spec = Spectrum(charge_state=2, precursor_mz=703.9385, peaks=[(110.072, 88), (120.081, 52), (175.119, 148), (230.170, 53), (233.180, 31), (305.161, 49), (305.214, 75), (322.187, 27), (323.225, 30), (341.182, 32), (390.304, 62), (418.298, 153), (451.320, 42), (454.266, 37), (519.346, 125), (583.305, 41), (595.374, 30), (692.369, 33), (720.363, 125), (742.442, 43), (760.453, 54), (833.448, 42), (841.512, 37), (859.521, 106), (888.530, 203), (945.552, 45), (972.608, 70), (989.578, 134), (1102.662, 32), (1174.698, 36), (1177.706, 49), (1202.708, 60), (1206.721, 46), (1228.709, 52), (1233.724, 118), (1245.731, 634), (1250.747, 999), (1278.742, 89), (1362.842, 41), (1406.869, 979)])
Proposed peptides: {"(tmtpro)-LTPGSVIIFR": "very strong, 99%"}
Monoisotopic mass: 1405.8618 Da
Intensity explained: 47%
Backbone bonds with an ion: 7 of 9
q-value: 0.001
Order taken from the database: P3-S5
Ions assigned: 175.119 (y1); 322.187 (y2); 888.530 (y8); 989.578 (y9); 418.298 (b1); 519.346 (b2); 760.453 (b5); 859.521 (b6); 972.608 (b7); 305.161 (y2-NH3); 742.442 (b5-H2O); 841.512 (b6-H2O); 390.304 (a1); 1406.869 (precursor); 341.182 (int(PGSV)); 454.266 (int(PGSVI)); 120.081 (immonium F); 305.214 (tag ion)

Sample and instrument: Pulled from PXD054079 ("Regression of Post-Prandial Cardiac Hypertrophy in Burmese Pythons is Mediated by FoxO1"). The biological source of the sample is Python bivittatus. The sample: material: heart ventricle tissue; mixed: pooled feeding timepoints (TMT multiplex). The protease used was trypsin. The mass spectrometer was Q Exactive HF-X. The peak lists were processed by MaxQuant, which moves fragments of known charge to their 1+ m/z.